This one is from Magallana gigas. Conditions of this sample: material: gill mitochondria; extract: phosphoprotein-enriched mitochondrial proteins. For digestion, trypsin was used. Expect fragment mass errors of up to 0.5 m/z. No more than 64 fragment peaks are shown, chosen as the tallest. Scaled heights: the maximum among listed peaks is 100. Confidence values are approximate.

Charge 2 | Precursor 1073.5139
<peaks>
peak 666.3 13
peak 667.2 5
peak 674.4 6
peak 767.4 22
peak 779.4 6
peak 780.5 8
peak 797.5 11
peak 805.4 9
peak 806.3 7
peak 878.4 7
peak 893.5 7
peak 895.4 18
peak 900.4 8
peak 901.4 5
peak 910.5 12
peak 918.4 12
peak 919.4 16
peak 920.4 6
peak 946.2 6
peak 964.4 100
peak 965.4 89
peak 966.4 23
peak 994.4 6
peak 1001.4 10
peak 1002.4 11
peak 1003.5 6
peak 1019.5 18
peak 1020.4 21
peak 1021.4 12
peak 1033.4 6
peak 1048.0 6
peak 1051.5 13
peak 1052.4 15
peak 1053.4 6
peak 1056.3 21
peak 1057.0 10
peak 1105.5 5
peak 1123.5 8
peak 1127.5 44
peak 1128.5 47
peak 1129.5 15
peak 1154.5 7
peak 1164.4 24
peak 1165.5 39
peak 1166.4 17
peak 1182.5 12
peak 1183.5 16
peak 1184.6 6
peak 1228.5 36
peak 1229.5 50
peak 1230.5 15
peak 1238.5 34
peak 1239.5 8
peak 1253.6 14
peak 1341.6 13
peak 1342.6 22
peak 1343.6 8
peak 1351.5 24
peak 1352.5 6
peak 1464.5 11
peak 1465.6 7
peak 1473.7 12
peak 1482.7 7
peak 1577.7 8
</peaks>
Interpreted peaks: 780.5: y7, 964.4: y9 +PS, 1127.5: y10 +Y, 1228.5: y11 +T, 1341.6: y12 +I, 674.4: b6, 805.4: b7 +M, 918.4: b8 +I, 1019.5: b9 +T, 1182.5: b10 +Y, 900.4: b8-H2O, 1001.4: b9-H2O, 1164.4: b10-H2O, 1154.5: a10, 901.4: b8-H2O isotope
Suggested sequence: DTLAC[Carbamidomethyl]LMITYPSTNGVFDK, 0.90
Mods: carbamidomethylation on C5
Formula: C94H148N22O31S2
Calculated mass: 2145.0122 Da
Cleavages seen: 6 of 18
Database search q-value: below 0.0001
Observed mass: 2145.013 Da
Stretches of unproven order: D1-L6, P11-S12, T13-K19